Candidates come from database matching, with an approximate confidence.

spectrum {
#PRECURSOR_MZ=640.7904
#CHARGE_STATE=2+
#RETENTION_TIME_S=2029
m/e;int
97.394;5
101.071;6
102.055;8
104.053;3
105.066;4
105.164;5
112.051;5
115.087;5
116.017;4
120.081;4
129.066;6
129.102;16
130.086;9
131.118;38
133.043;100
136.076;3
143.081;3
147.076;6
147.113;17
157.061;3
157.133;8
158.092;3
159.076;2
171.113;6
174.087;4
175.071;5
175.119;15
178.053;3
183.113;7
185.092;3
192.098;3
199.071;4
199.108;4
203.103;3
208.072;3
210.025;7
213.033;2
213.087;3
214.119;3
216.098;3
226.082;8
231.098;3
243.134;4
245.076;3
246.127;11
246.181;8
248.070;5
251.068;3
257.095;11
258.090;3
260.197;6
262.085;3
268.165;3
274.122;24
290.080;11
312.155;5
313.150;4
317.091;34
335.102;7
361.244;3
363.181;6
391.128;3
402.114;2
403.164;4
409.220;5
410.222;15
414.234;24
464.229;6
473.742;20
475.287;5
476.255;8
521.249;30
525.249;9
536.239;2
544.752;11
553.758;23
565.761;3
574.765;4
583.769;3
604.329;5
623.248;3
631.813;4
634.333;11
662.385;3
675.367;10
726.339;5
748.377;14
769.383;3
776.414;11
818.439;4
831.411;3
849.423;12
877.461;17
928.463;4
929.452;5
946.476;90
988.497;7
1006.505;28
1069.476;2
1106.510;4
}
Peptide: SSC(cam)PTNLGTGMR
Match probability: 99%
Modified residues: carbamidomethylation on C3; Chemical formula: C49H85N17O19S2; Theoretical neutral mass: 1279.5649 Da; Intensity explained: 45%; From protein: Arginine kinase (PLOB_00011078, A0ABN8QZ33); Taxon: Porites lobata; Termini: one end was not made by the enzyme; Stretches of unproven order: G10-M11
Fragment matches:
mz,ion
104.05,M immonium
133.04,C(cam) immonium
147.08,a2
157.06,b2-H2O
158.09,y1-NH3
175.07,b2
175.12,y1
216.10,internal-GTG
313.15,internal-PTN
317.09,b3-H2O
335.10,b3
363.18,y3
464.23,y4
473.74,y9++
521.25,y5
544.75,y10-H2O++
553.76,y10++
634.33,y6
748.38,y7
831.41,y8-H2O
849.42,y8
928.46,y9-H2O
929.45,y9-NH3
946.48,y9
1106.51,y10

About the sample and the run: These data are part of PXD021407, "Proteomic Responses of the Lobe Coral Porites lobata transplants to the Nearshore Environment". The biological source of the sample is Porites lobata. The sample: material: coral fragment; extract: host S9 post-mitochondrial protein fraction, tryptic digest. enzyme=trypsin. The mass spectrometer used was Q Exactive, with HCD as the fragmentation method.